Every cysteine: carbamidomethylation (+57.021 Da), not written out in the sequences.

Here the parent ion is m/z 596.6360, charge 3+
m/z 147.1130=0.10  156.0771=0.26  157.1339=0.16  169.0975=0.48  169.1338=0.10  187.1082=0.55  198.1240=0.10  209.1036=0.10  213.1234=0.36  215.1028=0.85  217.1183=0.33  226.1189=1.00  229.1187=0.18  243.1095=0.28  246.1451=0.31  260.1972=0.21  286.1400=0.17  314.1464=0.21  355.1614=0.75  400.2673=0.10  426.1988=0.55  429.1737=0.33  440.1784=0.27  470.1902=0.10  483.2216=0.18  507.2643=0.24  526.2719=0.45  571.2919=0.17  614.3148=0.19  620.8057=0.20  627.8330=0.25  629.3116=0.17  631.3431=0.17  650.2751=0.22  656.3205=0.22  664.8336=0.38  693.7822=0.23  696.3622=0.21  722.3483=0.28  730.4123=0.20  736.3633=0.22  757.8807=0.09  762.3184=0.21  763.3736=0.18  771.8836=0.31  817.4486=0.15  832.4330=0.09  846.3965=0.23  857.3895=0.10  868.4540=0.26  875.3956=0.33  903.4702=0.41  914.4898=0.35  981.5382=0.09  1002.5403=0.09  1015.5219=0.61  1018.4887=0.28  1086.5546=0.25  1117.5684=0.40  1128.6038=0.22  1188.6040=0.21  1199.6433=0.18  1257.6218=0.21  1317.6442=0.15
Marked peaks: 187.1082: a2; 215.1028: b2; 229.1187: y2-NH3; 243.1095: internal-AGN; 246.1451: y2; 286.1400: b3; 314.1464: internal-AGNA; 355.1614: internal-PQE; 426.1988: internal-PQEA; 440.1784: b5-NH3; 470.1902: internal-DPQE; 736.3633: b14++; 763.3736: b15-NH3++; 771.8836: b15++; 1002.5403: b10; 1117.5684: b11
Candidate peptides:
- VDAGNAFKKADPQEAIN	strong
Modified residues: none | Formula: C77H122N22O27 | Calculated mass: 1786.8850 Da | Bond coverage: 6 of 16 | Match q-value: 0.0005 | From protein: Alpha-soluble NSF attachment protein (Napa, Q9DB05) | Position in protein: 86-102 | Species: Mus musculus | Order taken from the database: V1-D2, G4-A10, P12-E14, I16-N17

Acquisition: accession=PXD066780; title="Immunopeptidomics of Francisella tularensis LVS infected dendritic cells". The samples were not digested with a protease. Recorded on Q Exactive.